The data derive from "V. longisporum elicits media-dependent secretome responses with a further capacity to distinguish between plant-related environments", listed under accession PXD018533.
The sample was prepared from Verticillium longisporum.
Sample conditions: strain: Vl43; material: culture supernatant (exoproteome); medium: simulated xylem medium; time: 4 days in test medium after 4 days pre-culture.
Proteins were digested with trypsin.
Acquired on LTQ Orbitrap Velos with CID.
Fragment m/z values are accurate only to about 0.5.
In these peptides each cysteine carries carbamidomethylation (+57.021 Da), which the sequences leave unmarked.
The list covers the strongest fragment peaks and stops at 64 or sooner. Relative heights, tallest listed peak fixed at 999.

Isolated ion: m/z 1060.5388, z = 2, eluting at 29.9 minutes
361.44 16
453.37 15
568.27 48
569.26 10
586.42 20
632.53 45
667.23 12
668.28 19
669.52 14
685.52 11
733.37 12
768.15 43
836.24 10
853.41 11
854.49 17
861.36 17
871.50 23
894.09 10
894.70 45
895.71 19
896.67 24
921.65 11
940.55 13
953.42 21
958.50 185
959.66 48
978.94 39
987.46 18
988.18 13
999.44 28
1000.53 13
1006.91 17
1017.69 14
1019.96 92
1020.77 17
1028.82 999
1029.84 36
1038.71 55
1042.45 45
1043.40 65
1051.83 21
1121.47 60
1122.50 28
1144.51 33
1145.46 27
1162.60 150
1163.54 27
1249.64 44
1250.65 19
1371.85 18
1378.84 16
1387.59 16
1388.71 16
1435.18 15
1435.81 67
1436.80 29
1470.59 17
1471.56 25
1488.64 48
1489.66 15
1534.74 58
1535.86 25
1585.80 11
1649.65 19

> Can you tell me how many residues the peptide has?
Length: 19 residues.

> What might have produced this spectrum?
TLNAADVGEKYPQTPM[+15.9949]QIK
Assignment confidence: 99%

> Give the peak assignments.
632.53 [y5], 958.50 [y8], 1121.47 [y9], 1249.64 [y10], 1435.81 [y12], 1534.74 [y13], 768.15 [y13 2+], 896.67 [y16 2+], 953.42 [y17 2+], 586.42 [b6], 871.50 [b9], 999.44 [b10], 1162.60 [b11], 1488.64 [b14], 568.27 [b6-H2O], 1144.51 [b11-H2O], 1471.56 [b14-NH3], 959.66 [y8 isotope], 1000.53 [b10 isotope], 1122.50 [y9 isotope], 1163.54 [b11 isotope], 1250.65 [y10 isotope], 1436.80 [y12 isotope], 1489.66 [b14 isotope], 1535.86 [y13 isotope]